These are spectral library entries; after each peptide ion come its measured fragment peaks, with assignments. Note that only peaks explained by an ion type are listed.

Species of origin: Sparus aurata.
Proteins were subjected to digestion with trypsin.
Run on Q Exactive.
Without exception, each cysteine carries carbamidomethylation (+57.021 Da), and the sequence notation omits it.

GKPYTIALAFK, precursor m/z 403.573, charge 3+
84.081 635 imm(K-NH3)
86.097 999 imm(L/I)
120.081 369 imm(F)
129.102 485 y1-H2O
130.086 196 y1-NH3
136.076 364 imm(Y)
147.113 314 y1
157.134 116 int IA-CO
185.128 255 int IA
186.123 97 b2
233.128 181 int PY-CO
256.165 108 int ALA
261.123 109 int PY
294.181 295 y2
344.160 79 int PYT-H2O
362.170 96 int PYT
365.218 265 y3
478.301 126 y4
529.277 92 b5-H2O
547.287 110 b5
549.338 181 y5
Conf.: near certain